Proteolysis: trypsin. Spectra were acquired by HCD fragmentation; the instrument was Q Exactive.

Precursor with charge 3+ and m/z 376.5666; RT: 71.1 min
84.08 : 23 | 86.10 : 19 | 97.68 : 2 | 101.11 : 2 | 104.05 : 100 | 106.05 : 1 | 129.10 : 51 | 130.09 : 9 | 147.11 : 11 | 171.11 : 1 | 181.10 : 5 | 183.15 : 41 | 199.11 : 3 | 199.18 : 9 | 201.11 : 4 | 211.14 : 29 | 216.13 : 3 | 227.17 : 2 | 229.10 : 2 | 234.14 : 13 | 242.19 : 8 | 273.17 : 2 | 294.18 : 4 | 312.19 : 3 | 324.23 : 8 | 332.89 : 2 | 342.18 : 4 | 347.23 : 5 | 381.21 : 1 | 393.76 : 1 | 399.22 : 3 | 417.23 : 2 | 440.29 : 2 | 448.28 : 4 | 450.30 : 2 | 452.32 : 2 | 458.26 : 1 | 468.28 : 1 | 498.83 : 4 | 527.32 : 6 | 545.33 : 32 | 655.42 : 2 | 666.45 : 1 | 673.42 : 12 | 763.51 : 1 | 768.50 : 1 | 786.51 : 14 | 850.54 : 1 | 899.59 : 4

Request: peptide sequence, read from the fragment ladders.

The precursor is at m/z 376.5666, its charge is 3+, and its neutral mass is 1126.678 Da.

y ladder, starting at 19.018 for water plus a proton, read from the C-terminus:
y1 147.11: +128.09 = K
y2 234.14: +87.03 = S
y3 347.23: +113.09 = L/I
y4 448.28: +101.05 = T
y5 545.33: +97.05 = P
y6 673.42: +128.09 = K
y7 786.51: +113.09 = L/I
y8 899.59: +113.08 = L/I
The whole peptide (MH+) lies 228.10 above the last y ion, matching a gap, perhaps D + L/I, or E + V, or M + P, or N + N

b ions: N-terminus first, starting mass one proton (1.007):
b2 229.10: +228.09 = a gap, perhaps D + L/I, or E + V, or M + P, or N + N
b3 342.18: +113.08 = L/I

From these steps alone: [228.09 Da]LLKPTLSK. L stands for leucine or isoleucine, which have the same mass.

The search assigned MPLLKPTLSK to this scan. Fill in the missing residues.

- MP: calculated 228.093, observed 228.09
The whole peptide comes to 1126.678 Da, against 1126.678 measured.

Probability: 99%
Explained peaks: immonium M at 104.05, y1-H2O at 129.10, internal PL-CO at 183.15, y5 at 545.33, internal PL at 211.14, immonium K-NH3 at 84.08, immonium L/I at 86.10, y7 at 786.51, y2 at 234.14, y6 at 673.42, y1 at 147.11, internal LL-CO at 199.18, y1-NH3 at 130.09, internal LK at 242.19, internal PLL at 324.23, y5-H2O at 527.32, internal PT-H2O at 181.10, y3 at 347.23, internal PTL-H2O at 294.18, y4 at 448.28, y8 at 899.59, y9(2+) at 498.83, a2 at 201.11, b3 at 342.18, y2-H2O at 216.13, internal PTL at 312.19, internal PTLS at 399.22, internal PT at 199.11, y8(2+) at 450.30, internal PLLK at 452.32, internal LL at 227.17, y6-H2O at 655.42, y9(3+) at 332.89, immonium K at 101.11, y5(2+) at 273.17, b2 at 229.10, internal LKPT at 440.29, internal PT-CO at 171.11, y7(2+) at 393.76, y7-H2O at 768.50